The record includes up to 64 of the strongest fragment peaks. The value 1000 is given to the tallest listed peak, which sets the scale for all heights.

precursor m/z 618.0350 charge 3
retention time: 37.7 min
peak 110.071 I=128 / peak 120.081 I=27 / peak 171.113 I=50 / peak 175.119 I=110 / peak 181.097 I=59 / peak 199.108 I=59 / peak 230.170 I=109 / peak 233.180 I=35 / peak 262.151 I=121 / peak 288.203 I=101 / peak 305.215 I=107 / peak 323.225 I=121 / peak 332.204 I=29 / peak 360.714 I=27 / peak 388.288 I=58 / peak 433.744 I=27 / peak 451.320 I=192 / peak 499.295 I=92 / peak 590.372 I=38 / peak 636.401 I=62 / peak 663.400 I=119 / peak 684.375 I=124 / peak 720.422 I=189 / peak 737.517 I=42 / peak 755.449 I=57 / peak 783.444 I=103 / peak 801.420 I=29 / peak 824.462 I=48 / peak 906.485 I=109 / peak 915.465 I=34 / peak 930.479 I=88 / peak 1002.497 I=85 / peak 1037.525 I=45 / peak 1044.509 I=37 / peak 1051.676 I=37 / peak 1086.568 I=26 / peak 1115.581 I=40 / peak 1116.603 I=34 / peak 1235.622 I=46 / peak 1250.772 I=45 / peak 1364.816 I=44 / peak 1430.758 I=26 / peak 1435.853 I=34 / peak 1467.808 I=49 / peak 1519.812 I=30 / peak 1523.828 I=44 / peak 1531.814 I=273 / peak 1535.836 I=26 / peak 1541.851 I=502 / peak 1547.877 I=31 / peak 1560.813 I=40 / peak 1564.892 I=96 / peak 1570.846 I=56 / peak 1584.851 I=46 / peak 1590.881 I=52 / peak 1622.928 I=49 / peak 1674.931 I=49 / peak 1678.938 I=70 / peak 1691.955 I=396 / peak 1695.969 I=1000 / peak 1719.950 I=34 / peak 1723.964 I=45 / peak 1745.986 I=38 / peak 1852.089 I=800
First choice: [TMTpro]-K[TMTpro]ISNAQNAELR (90%)
Chemical formula: C67[13C]14H140N20[15N]4O24; Calculated monoisotopic mass: 1851.0823 Da; Mass error: +0.4 ppm; Matched intensity: 24%; Backbone bonds with an ion: 9 of 10; Protein match: Aminopeptidase B (Rnpep, O09175); Precursor neutral mass: 1851.083 Da; Cleavage: one end was not made by the enzyme; Order taken from the database: A5-Q6
Fragment ions:
y1+ 175.119
y2+ 288.203
y7+ 801.420
y8+ 915.465
y9+ 1002.497
y10+ 1115.581
b1+ 737.517
b4+ 1051.676
b6+ 1250.772
b7+ 1364.816
b8+ 1435.853
b9+ 1564.892
b9-NH3+ 1547.877
p+ 1852.089
intact tag 305.215

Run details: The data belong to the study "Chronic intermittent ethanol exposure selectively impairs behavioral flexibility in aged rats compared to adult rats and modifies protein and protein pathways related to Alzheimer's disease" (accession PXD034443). Sample source (organism): Rattus norvegicus. The sample: material: hippocampus; time: young adult (8 weeks old at start); tmt mix: ethanol gavage and water gavage rats; fraction: 10. Peptides were produced with trypsin as the protease. Recorded on Q Exactive HF.